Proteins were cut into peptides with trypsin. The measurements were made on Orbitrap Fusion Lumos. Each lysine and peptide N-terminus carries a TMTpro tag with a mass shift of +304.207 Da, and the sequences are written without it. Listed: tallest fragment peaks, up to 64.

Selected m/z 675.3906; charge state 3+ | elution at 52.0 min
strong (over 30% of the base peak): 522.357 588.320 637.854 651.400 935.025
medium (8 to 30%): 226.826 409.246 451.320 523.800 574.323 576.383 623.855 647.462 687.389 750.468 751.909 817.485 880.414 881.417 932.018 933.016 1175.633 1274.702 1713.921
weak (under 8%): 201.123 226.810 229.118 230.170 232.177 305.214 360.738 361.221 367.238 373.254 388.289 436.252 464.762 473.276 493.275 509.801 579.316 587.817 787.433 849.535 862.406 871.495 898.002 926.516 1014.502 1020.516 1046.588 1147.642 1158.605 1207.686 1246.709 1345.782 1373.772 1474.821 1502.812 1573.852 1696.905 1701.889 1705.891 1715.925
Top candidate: RIQN[Deamidated]AGTEVVEAK (moderate); RIQ[Deamidated]NAGTEVVEAK (very low)
Labelled peaks (first sequence): 451.32 y1 | 522.36 y2 | 651.40 y3 | 750.47 y4 | 849.54 y5 | 1207.69 y9 | 817.49 b4 | 409.25 b4++ | 473.28 b6++ | 1046.59 b7 | 523.80 b7++ | 1175.63 b8 | 588.32 b8++ | 1274.70 b9 | 637.85 b9++ | 1373.77 b10 | 687.39 b10++ | 1502.81 b11 | 751.91 b11++ | 1573.85 b12 | 787.43 b12++ | 871.50 b5-NH3 | 436.25 b5-NH3++ | 464.76 b6-NH3++ | 1158.61 b8-NH3 | 579.32 b8-H2O++ | 1147.64 a8 | 1246.71 a9 | 1345.78 a10 | 1474.82 a11 | 201.12 internal EV-CO | 229.12 internal EV | 305.21 intact tag